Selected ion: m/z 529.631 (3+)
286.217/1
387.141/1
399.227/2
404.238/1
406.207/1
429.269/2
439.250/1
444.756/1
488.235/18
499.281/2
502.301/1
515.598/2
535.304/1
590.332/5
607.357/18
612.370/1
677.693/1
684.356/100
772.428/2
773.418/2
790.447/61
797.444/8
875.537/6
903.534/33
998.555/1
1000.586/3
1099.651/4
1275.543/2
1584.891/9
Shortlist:
1. KYNALK[+72.0211]IPVPEDK, 75%
Observed mass: 1585.871 Da
Ion assignments: y6 (684.356), b6 (790.447), b7 (903.534), y4 (488.235), y7 (797.444), a7 (875.537), b5 (590.332), b9 (1099.651), b8 (1000.586), y8²⁺ (499.281), b6-H2O (772.428), y7²⁺ (399.227), b6-NH3 (773.418), b3 (406.207)

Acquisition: The sample was taken from Mus musculus. Experimental condition: material: kidney. Protease: trypsin. Run on timsTOF Pro. Where isotope peaks gave a fragment's charge, it was converted to its singly charged m/z.